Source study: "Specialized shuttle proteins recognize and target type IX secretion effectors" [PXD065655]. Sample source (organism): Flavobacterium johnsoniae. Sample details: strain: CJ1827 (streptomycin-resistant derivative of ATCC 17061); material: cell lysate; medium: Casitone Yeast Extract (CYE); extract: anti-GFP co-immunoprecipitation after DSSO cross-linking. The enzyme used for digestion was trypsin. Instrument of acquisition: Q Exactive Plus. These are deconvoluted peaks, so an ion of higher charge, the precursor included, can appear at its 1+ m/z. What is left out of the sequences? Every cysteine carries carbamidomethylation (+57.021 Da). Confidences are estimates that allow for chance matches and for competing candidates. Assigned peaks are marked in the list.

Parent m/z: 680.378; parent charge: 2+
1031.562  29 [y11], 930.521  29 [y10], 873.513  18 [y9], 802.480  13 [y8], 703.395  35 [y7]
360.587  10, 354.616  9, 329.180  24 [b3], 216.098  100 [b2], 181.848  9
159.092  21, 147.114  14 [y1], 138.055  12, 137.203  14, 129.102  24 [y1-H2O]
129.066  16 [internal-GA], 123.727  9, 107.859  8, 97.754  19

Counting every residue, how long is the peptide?
Its length is 14 residues.

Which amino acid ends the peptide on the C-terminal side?
The residue is lysine (K).

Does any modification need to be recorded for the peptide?
None.

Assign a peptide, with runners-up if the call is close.
TNLTGAVASIDVAK (prob. 0.99)

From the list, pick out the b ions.
b2 and b3.

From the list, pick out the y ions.
y1, y7, y8, y9, y10 and y11.

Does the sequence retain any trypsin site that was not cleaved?
No missed cleavages.

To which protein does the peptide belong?
TonB-linked outer membrane protein, SusC/RagA family (SAMN05444388_102376, A0A1M5J463), residues 114 to 127 (other genes whose proteins hold it: 1).